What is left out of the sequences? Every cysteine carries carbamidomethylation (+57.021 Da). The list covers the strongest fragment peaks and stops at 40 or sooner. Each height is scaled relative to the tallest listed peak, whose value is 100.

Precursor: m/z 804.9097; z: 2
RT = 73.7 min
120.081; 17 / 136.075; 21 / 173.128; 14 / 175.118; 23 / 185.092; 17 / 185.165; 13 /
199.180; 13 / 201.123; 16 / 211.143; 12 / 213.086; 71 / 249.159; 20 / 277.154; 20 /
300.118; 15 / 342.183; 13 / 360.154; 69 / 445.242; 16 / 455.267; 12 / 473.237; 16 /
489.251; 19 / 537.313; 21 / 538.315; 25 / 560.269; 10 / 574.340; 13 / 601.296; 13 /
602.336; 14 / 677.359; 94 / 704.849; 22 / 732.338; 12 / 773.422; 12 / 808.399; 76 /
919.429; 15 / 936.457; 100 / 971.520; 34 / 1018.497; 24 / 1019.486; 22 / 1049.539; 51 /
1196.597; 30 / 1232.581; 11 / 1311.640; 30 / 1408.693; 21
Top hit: ISPDFLQMPLYER [very strong, 99%]
Formula: C74H113N17O21S | Monoisotopic mass: 1607.8018 Da | Error: +1.9 ppm | Share of listed intensity explained: 74% | Bond coverage: 7 of 12 | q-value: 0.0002 | Protein: Phosphatidylinositol-3-phosphatase SAC1 (LOC116296416, A0A6P8HY43) | Protein positions: 153-165 | Observed mass: 1607.805 Da | Residues whose order the peaks leave open: I1-S2, D4-F5, P9-E12
Peak annotations: 120.081 F immonium, 136.075 Y immonium, 173.128 a2, 175.118 y1, 185.092 internal-SP, 201.123 b2, 211.143 internal-PL, 213.086 internal-PD, 249.159 internal-LY-CO, 277.154 internal-LY, 300.118 internal-SPD, 342.183 internal-MPL, 360.154 internal-PDF, 473.237 internal-PDFL, 560.269 b5, 601.296 internal-PDFLQ, 677.359 y5, 704.849 y11++, 732.338 internal-PDFLQM, 808.399 y6, 919.429 y7-NH3, 936.457 y7, 1049.539 y8, 1311.640 y10, 1408.693 y11

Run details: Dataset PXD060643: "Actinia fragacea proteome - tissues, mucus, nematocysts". The specimen is from Actinia fragacea. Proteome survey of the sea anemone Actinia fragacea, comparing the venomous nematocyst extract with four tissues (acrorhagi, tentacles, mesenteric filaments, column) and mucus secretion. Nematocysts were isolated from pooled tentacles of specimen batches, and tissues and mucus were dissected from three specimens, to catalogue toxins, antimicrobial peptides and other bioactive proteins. The sample: material: nematocysts; extract: SDT buffer protein extract, trypsin digest. The digesting enzyme was trypsin. Instrument for these spectra: Q Exactive HF.